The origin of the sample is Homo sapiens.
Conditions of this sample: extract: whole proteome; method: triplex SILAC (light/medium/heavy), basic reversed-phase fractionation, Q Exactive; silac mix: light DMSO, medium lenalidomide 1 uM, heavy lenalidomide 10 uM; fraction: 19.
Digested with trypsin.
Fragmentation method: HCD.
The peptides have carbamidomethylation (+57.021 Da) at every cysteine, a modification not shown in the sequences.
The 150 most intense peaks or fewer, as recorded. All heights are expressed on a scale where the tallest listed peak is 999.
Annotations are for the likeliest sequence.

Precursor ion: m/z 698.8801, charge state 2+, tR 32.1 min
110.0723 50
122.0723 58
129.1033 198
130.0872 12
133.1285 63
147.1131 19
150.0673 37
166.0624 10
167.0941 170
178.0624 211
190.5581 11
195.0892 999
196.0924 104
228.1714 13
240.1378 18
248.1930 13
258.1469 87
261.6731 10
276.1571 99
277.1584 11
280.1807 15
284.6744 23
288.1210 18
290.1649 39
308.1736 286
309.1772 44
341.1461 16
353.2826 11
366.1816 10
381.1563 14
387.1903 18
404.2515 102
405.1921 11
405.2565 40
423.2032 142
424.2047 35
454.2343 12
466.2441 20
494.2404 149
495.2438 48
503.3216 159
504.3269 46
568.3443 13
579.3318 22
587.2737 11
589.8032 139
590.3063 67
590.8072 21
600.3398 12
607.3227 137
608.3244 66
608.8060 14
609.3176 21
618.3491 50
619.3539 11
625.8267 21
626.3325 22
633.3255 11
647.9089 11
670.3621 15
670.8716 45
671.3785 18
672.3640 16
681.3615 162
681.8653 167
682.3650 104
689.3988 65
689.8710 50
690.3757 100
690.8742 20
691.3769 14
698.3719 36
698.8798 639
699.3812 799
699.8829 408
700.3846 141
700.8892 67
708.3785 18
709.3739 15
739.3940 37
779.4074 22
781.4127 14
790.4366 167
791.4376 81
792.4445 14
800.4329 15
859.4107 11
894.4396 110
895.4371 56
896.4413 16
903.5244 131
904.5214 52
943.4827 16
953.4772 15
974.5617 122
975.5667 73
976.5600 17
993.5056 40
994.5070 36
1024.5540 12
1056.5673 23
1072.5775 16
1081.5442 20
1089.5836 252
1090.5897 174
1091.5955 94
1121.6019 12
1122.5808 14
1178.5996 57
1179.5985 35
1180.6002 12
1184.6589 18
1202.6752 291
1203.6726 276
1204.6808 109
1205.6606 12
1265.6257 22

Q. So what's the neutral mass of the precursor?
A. 1395.746 Da [(m/z − 1.00728) × 2].

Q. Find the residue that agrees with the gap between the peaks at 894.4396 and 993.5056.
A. The difference is 99.0660, which corresponds to valine (V), residue mass 99.0684.

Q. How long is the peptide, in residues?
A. Residues: 13.

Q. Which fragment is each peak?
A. 110.0723 = H immonium, 129.1033 = y1-H2O, 130.0872 = y1-NH3, 147.1131 = y1, 167.0941 = a2, 195.0892 = b2, 196.0924 = b2 13C, 228.1714 = int VK, 258.1469 = y2-H2O, 276.1571 = y2, 277.1584 = y2 13C, 280.1807 = a3, 288.1210 = int TAD, 290.1649 = b3-H2O, 308.1736 = b3, 309.1772 = b3 13C, 366.1816 = int HLD, 387.1903 = int TADV, 404.2515 = y3, 405.1921 = b4-H2O, 405.2565 = y3 13C, 423.2032 = b4, 424.2047 = b4 13C, 466.2441 = a5, 494.2404 = b5, 495.2438 = b5 13C, 503.3216 = y4, 504.3269 = y4 13C, 579.3318 = a6, 600.3398 = y5-H2O, 607.3227 = b6, 608.3244 = b6 13C, 618.3491 = y5, 619.3539 = y5 13C, 625.8267 = b12++, 626.3325 = b12++ 13C, 670.3621 = y12++, 672.3640 = y6-NH3, 689.8710 = precursor-H2O++, 690.3757 = precursor-NH3++, 690.8742 = precursor-NH3++ 13C, 691.3769 = precursor-NH3++ 13C2, 698.8798 = precursor++, 699.3812 = precursor++ 13C, 699.8829 = precursor++ 13C2, 700.3846 = precursor++ 13C3, 708.3785 = b7, 779.4074 = b8, 790.4366 = y7, 791.4376 = y7 13C, 792.4445 = y7 13C2, 894.4396 = b9, 895.4371 = b9 13C, 896.4413 = b9 13C2, 903.5244 = y8, 904.5214 = y8 13C, 974.5617 = y9, 975.5667 = y9 13C, 993.5056 = b10, 994.5070 = b10 13C, 1089.5836 = y10, 1090.5897 = y10 13C, 1091.5955 = y10 13C2, 1121.6019 = b11, 1184.6589 = y11-H2O, 1202.6752 = y11, 1203.6726 = y11 13C, 1204.6808 = y11 13C2

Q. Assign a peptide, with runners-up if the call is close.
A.
- GHLDALTADVKEK, probability 99%

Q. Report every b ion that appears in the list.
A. b2, b3, b4, b5, b6, b7, b8, b9, b10, b11 and b12.